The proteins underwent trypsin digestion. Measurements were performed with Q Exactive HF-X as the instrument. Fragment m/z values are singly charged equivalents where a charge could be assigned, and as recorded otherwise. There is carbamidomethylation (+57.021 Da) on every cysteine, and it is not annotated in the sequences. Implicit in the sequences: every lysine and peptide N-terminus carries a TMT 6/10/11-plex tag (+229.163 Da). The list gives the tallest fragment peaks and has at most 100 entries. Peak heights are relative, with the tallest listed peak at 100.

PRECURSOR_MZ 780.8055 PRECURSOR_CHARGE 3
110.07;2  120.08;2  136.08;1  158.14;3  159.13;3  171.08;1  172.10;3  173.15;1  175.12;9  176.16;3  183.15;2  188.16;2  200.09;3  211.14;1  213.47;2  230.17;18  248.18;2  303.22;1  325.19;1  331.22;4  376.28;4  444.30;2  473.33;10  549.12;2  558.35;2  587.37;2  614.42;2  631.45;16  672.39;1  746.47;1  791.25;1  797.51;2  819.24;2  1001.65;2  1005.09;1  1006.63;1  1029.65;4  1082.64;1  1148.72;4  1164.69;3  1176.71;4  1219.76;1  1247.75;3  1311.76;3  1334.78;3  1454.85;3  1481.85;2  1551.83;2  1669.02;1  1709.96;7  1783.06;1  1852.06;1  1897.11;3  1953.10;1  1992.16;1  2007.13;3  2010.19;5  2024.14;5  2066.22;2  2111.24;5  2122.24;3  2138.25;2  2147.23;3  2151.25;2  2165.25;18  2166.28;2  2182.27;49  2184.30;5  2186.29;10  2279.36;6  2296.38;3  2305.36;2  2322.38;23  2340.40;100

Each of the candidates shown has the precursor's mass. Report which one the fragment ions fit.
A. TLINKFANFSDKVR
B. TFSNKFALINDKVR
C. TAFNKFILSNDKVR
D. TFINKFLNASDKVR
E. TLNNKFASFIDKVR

TLNNKFASFIDKVR, labeled E.

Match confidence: confident, 99%
Ions assigned:
120.08	imm. F
175.12	y1
230.17	whole tag
303.22	a1
331.22	b1
444.30	b2
558.35	b3
614.42	y3-NH3
631.45	y3
672.39	b4
746.47	y4
1001.65	a5
1006.63	y6
1029.65	b5
1148.72	a6
1164.69	y8
1176.71	b6
1219.76	a7
1247.75	b7
1311.76	y9
1334.78	b8
1481.85	b9
1669.02	y10
1709.96	b11
1783.06	y11
1897.11	y12
2010.19	y13
2166.28	b13
2340.40	p